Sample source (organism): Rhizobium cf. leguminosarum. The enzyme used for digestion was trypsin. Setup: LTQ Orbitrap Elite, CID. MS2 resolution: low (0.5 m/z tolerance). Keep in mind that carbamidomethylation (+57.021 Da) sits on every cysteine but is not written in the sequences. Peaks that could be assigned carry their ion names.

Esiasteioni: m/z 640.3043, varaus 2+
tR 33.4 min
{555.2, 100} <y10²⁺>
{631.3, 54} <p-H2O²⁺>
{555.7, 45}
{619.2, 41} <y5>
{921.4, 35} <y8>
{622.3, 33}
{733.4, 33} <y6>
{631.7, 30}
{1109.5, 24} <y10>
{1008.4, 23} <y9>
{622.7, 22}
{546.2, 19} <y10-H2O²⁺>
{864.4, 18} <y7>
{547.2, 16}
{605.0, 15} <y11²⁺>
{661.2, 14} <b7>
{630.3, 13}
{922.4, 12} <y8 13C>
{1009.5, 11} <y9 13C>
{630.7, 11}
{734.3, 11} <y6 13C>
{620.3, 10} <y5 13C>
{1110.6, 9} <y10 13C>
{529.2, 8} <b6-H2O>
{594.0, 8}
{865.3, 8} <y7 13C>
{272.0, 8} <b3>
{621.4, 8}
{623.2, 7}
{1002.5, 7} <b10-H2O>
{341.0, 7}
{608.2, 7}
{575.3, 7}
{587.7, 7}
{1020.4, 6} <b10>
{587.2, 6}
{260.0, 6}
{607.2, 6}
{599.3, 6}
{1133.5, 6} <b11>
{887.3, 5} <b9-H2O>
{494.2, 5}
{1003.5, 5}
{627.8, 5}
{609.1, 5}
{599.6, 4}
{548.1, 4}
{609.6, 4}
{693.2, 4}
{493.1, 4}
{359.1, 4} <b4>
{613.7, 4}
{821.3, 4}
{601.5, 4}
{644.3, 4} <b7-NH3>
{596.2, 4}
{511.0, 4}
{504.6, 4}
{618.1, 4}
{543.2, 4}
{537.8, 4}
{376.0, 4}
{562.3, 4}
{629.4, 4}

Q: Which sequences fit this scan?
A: AVTSGMNPM[+15.9949]DLK (confident, 99%)

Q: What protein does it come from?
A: Chaperonin GroEL 2 (groEL2, Q9L691, Rhizobium leguminosarum), residues 106 to 117; number of other genes with the same peptide: 3.

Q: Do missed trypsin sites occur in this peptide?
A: No, none.